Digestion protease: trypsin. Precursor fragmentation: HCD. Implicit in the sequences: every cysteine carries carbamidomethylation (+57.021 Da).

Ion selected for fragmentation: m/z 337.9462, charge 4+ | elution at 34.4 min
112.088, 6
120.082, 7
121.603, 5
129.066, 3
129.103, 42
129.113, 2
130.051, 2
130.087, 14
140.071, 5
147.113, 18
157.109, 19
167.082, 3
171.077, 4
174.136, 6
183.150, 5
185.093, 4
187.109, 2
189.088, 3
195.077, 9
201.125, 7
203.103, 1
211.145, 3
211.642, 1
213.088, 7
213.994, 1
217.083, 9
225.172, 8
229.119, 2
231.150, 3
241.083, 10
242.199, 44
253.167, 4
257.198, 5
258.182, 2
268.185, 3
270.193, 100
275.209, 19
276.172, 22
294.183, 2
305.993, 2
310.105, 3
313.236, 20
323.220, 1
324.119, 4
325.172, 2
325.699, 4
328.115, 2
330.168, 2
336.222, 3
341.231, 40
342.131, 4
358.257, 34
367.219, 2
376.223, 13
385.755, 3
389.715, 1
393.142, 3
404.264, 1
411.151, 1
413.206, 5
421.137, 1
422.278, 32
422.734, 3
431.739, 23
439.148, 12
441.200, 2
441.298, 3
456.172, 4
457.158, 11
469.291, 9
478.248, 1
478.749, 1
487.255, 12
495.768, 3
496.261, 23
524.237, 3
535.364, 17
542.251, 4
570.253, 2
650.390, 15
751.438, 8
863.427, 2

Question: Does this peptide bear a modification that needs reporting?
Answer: Modifications to report: none.

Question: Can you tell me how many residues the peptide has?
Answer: Peptide length = 11 residues.

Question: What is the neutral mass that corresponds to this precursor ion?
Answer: (m/z − 1.00728) × 4 = 1347.756 Da.

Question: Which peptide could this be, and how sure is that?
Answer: RLAQETDIFKK
Estimated confidence: near certain

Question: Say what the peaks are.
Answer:
112.088,imm R-NH3
120.082,imm F
129.103,y1-H2O+
129.113,a1+
130.087,y1-NH3+
147.113,y1+
189.088,int. TD-CO
201.125,int. DI-CO
211.642,y3++
217.083,int. TD
229.119,int. DI
242.199,a2+
253.167,b2-NH3+
257.198,y2-H2O+
258.182,y2-NH3+
268.185,y4++
270.193,b2+
275.209,y2+
276.172,int. FK
313.236,a3+
323.220,b3-H2O+
325.699,y5++
330.168,int. TDI
341.231,b3+
367.219,y6-H2O++
376.223,y6++
404.264,y3-H2O+
422.278,y3+
431.739,y7-H2O++
441.298,a4+
469.291,b4+
495.768,y8-H2O++
496.261,y8-NH3++
535.364,y4+
650.390,y5+
751.438,y6+